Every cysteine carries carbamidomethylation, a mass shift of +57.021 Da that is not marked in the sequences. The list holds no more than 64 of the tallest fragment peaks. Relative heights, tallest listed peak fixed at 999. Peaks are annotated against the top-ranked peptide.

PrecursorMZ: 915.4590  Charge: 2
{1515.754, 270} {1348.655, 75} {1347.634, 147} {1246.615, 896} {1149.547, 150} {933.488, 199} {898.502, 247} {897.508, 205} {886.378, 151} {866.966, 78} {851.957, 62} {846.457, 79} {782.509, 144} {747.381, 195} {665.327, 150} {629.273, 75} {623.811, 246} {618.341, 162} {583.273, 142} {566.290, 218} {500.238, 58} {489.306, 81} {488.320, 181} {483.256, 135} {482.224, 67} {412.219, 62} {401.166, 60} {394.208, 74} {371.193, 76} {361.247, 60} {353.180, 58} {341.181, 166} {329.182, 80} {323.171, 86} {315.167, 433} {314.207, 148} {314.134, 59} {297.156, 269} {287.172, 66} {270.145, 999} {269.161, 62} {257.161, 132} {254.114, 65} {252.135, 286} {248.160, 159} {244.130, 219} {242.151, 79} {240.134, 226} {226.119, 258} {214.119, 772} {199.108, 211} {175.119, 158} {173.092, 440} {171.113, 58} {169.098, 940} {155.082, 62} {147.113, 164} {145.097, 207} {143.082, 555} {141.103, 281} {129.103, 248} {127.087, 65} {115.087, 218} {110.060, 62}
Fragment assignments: 115.087 (a(2)+), 129.103 (y(1)-H2O+), 141.103 (int. PA-CO), 143.082 (b(2)+), 145.097 (int. AT-CO), 147.113 (y(1)+), 155.082 (int. AT-H2O), 169.098 (int. PA), 171.113 (int. TP-CO), 173.092 (int. AT), 199.108 (int. TP), 214.119 (b(3)+), 226.119 (int. AAT-H2O), 242.151 (int. QI), 244.130 (int. AAT), 248.160 (y(2)+), 252.135 (int. ATP-H2O), 270.145 (int. ATP), 287.172 (a(4)+), 297.156 (b(4)-H2O+), 314.134 (int. PSE), 315.167 (b(4)+), 341.181 (int. AATP), 353.180 (int. EQI-H2O), 361.247 (y(3)+), 371.193 (int. EQI), 394.208 (b(5)-H2O+), 401.166 (int. PSES), 412.219 (b(5)+), 483.256 (b(6)+), 489.306 (y(4)+), 500.238 (int. EEQI), 566.290 (b(7)-H2O+), 583.273 (int. PATPSE), 618.341 (y(5)+), 623.811 (y(11)++), 629.273 (int. PSESVE), 665.327 (y(12)-H2O++), 747.381 (y(6)+), 846.457 (y(7)+), 933.488 (y(8)+), 1246.615 (y(11)+), 1515.754 (y(14)+)
Matches:
- AAATPATPSESVEEQITK (very high)
Modifications: none | Monoisotopic mass: 1828.9054 Da | Matched intensity: 80% | Backbone bonds with an ion: 14 of 17 | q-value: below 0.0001 | Protein: Mitochondrial intermembrane space import and assembly protein 40 (mia-40, Q7S3S2) | Neutral mass: 1828.903 Da | Order taken from the database: P8-E10

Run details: The sample comes from Neurospora crassa. Conditions of this sample: strain: FGSC 2489; genotype: wild type; medium: Vogel's salts, pre-grown on 2% sucrose; treatment: D-xylose; dose: 2 mM; time: 2 minute. The proteins were cleaved with trypsin. Instrument of acquisition: Q Exactive.